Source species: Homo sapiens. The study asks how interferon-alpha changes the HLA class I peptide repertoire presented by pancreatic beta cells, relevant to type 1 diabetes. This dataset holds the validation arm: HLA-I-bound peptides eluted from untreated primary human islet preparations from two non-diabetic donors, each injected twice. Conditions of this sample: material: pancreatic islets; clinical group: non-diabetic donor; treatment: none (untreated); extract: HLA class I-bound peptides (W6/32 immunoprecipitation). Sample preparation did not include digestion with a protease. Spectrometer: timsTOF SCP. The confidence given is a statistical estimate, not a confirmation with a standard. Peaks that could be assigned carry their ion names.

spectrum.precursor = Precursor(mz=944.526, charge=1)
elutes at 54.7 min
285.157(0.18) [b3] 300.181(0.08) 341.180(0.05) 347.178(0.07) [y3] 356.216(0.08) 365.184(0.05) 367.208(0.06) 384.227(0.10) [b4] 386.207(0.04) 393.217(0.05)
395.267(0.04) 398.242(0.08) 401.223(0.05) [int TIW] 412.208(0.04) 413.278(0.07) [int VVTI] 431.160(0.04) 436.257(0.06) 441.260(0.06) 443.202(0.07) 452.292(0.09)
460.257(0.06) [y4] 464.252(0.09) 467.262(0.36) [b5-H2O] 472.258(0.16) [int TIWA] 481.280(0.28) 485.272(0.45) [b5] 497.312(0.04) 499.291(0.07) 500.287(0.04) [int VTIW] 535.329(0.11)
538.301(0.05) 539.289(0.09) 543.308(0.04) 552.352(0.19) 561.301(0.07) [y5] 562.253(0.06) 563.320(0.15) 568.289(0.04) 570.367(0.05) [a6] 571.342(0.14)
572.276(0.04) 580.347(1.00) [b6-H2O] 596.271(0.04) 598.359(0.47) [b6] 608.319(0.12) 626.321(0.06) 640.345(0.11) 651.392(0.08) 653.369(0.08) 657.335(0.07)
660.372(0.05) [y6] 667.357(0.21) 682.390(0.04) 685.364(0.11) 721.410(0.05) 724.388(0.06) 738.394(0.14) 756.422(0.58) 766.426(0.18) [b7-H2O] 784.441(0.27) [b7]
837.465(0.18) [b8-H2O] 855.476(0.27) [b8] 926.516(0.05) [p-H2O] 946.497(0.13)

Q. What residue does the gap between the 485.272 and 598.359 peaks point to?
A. The step is 113.087; leucine or isoleucine (L/I) has residue mass 113.084 and matches it.

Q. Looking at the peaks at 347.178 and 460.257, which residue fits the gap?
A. Subtraction gives 113.079, which matches the residue mass of leucine or isoleucine (L/I) (113.084).

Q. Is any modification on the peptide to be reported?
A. Nope.

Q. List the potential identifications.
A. GQVVTIWAA
Est. probability: 99%
Lower-ranked matches: none

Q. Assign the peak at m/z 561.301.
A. m/z 561.301 is y5: the last 5 residues (TIWAA), charge 1+.